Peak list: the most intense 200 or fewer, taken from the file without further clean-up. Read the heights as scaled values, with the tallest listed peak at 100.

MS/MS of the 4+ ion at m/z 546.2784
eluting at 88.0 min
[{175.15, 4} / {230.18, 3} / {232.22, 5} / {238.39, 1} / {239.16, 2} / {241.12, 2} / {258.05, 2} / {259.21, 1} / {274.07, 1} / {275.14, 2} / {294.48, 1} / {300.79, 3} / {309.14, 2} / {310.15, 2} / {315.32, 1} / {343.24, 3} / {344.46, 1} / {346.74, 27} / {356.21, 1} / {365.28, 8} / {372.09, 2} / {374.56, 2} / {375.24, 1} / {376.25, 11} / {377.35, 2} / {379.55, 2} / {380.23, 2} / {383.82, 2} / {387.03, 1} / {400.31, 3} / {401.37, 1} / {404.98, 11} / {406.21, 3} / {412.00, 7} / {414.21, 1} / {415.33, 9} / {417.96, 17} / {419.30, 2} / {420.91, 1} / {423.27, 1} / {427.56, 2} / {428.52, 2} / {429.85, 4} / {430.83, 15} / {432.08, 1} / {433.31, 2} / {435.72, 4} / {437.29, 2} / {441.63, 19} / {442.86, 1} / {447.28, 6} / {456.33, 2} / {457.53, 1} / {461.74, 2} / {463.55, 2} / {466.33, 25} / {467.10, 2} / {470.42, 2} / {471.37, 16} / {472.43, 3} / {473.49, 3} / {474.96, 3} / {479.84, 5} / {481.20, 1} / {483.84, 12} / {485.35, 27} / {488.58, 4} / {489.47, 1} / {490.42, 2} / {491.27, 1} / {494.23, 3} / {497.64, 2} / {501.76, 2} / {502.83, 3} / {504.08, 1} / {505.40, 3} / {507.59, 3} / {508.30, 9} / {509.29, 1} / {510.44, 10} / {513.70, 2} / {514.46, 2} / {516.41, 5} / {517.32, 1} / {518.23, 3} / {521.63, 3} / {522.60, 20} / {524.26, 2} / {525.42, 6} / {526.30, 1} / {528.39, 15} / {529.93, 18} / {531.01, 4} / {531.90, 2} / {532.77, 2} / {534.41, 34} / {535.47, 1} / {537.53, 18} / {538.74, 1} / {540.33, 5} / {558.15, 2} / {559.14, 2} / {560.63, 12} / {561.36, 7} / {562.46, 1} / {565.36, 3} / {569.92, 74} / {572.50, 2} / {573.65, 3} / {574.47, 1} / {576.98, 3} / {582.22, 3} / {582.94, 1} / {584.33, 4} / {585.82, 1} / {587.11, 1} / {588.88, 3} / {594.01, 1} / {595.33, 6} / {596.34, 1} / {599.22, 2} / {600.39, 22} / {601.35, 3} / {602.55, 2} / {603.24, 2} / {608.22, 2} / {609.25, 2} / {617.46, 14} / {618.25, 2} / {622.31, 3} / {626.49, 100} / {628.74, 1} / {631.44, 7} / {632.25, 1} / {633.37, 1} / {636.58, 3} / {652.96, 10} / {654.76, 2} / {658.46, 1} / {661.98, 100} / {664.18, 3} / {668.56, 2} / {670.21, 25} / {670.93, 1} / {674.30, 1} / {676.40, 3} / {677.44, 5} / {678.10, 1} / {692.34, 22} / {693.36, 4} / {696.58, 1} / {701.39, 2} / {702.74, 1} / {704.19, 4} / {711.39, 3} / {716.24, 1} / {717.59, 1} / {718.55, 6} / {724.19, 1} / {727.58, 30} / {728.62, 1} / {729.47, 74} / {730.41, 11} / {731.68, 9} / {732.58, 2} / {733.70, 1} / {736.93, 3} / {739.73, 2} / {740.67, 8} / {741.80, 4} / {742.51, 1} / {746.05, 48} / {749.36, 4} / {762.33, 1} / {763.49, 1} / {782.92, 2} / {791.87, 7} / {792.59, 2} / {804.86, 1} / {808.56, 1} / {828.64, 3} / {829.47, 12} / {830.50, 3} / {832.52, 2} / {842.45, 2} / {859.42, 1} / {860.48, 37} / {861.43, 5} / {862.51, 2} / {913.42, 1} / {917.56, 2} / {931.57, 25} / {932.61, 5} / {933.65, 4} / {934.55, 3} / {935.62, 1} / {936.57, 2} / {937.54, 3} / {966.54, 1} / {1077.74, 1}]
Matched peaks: 175.15 = y1 | 437.29 = y3 | 508.30 = y4 | 595.33 = y5 | 692.34 = y6 | 346.74 = y6²⁺ | 829.47 = y7 | 415.33 = y7²⁺ | 483.84 = y8²⁺ | 534.41 = y9²⁺ | 569.92 = y10²⁺ | 626.49 = y11²⁺ | 417.96 = y11³⁺ | 661.98 = y12²⁺ | 441.63 = y12³⁺ | 727.58 = y13²⁺ | 485.35 = y13³⁺ | 528.39 = y14³⁺ | 343.24 = b1 | 400.31 = b2 | 471.37 = b3 | 600.39 = b4 | 729.47 = b5 | 365.28 = b5²⁺ | 860.48 = b6 | 430.83 = b6²⁺ | 931.57 = b7 | 466.33 = b7²⁺ | 746.05 = b12²⁺ | 670.21 = b17³⁺ | 617.46 = y11-H2O²⁺ | 652.96 = y12-H2O²⁺ | 842.45 = b6-H2O | 472.43 = b3 13C | 509.29 = y4 13C | 596.34 = y5 13C | 601.35 = b4 13C | 693.36 = y6 13C | 730.41 = b5 13C | 830.50 = y7 13C | 861.43 = b6 13C | 932.61 = b7 13C
Match: [TMT6plex]-LGAEEMALATHHPSAFDR (confidence 0.99)
Modifications: a TMT 6/10/11-plex tag on the N-terminus
Chemical formula: C92[13C]4H149N26[15N]O29S
Mass error: +0.2 ppm
Matched intensity: 66%
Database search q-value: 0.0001
From protein: BCL11 transcription factor A (BCL11A, Q9H165)
Residues: 282-299
Measured neutral mass: 2181.084 Da
Order taken from the database: F16-D17

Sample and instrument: Sample from Homo sapiens. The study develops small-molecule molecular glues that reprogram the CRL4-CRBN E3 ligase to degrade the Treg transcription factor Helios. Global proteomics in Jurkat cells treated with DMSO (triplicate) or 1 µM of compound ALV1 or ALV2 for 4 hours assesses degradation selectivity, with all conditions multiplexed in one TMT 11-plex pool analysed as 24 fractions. Experimental condition: run type: fraction series; strain: Jurkat; material: cells; health: T-cell acute lymphoblastic leukemia cell line; time: 4 hours; tmt channels: vehicle (DMSO) x3, ALV1 1 µM, ALV2 1 µM; fraction: 14. The protease used was trypsin. Instrument = Orbitrap Fusion Lumos; fragmentation = CID. Low-resolution MS/MS; allow 0.5 m/z on fragment masses.